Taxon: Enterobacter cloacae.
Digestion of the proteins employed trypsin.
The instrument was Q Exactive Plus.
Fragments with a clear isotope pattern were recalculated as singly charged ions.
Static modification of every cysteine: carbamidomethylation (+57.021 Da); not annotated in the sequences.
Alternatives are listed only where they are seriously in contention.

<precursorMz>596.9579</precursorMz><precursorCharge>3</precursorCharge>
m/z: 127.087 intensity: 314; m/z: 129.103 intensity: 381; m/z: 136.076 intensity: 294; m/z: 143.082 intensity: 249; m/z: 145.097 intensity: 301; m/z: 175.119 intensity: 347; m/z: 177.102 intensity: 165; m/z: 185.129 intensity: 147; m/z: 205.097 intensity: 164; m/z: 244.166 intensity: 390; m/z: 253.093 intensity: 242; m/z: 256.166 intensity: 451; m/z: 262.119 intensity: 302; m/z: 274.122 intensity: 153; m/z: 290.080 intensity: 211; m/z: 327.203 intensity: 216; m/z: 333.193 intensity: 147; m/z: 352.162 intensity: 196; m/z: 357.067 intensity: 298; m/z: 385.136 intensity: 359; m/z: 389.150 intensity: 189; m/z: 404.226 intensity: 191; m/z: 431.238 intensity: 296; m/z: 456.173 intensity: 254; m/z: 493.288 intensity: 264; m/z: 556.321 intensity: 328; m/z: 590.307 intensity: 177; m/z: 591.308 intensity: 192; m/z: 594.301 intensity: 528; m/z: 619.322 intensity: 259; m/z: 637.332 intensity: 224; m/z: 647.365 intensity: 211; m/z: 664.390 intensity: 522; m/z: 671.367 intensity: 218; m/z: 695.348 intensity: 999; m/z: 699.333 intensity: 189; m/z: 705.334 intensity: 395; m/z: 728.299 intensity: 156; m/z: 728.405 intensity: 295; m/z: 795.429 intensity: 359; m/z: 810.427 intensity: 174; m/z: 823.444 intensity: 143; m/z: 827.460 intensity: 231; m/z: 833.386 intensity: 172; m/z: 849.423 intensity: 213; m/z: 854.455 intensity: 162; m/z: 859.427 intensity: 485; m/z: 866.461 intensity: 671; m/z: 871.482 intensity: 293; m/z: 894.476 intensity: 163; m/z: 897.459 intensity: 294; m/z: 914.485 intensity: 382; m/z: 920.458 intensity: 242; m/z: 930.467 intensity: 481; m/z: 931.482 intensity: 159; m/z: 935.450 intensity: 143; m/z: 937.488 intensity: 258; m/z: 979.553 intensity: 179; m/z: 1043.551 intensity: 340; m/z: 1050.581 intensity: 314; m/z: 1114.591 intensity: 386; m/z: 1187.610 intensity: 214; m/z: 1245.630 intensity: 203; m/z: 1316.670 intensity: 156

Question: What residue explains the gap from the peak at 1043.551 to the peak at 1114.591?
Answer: With a residue mass of 71.037, alanine (A) matches the gap of 71.040.

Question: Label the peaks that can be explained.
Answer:
* 175.119 = y1 +R
* 671.367 = y5
* 1043.551 = y9
* 1114.591 = y10 +A
* 1245.630 = y11 +M
* 1316.670 = y12 +A
* 664.390 = y6-CH4SO
* 795.429 = y7-CH4SO
* 866.461 = y8-CH4SO
* 979.553 = y9-CH4SO
* 1050.581 = y10-CH4SO
* 385.136 = b4-NH3
* 456.173 = b5-NH3
* 728.299 = b8-H2O
* 256.166 = internal ALA
* 274.122 = internal AAM
* 389.150 = internal DAAM

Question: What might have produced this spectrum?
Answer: QGTDAAMALAMGHVM(ox)LR
Chance of being right: 0.99

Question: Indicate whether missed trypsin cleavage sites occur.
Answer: It has none.

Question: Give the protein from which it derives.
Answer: nitrate reductase (quinone) (HWQ14_14855, A0A7H8UGL1), residues 300 to 316.

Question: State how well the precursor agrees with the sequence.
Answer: By calculation the m/z is 596.9566, which means an error of +2.1 ppm.